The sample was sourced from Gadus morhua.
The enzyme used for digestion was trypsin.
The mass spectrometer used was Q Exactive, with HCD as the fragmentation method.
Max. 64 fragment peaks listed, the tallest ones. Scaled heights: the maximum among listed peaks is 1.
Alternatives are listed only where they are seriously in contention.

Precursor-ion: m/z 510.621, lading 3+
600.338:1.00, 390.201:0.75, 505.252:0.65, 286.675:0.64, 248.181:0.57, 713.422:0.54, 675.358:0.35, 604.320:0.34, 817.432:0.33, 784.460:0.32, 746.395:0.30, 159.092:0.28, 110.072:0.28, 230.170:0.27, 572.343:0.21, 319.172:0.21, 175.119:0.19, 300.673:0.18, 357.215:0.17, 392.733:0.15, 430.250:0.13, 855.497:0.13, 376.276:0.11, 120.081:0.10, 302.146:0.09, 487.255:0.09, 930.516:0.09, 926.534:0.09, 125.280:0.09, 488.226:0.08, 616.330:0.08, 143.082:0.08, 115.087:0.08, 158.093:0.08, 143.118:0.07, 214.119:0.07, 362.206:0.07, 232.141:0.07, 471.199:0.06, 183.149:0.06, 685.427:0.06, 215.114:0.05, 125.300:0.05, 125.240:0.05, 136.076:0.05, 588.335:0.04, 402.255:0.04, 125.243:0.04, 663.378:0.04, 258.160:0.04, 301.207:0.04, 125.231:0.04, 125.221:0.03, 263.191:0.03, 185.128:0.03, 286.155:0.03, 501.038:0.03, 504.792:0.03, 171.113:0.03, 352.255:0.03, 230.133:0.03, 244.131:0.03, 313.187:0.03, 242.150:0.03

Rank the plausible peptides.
{"[+229.1629]-C[+57.0215]PIIAAAVWSGR": 0.99}

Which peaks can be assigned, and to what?
b3 at 600.34; b1 at 390.20; y4 at 505.25; b4 at 713.42; y6 at 675.36; y5 at 604.32; y8 at 817.43; b5 at 784.46; y7 at 746.40; imm. W at 159.09; tag ion at 230.17; a3 at 572.34; y3 at 319.17; y1 at 175.12; b6 at 855.50; y3-NH3 at 302.15; b2 at 487.26; y9 at 930.52; b7 at 926.53; y4-NH3 at 488.23; internal AA at 143.08; internal AA-CO at 115.09; y1-NH3 at 158.09; internal AV-CO at 143.12; internal AAA at 214.12; a1 at 362.21; y2 at 232.14; a4 at 685.43; y2-NH3 at 215.11; internal VW-CO at 258.16; internal IA at 185.13; internal VW at 286.16; internal AV at 171.11; internal AAAV at 313.19; internal AAV at 242.15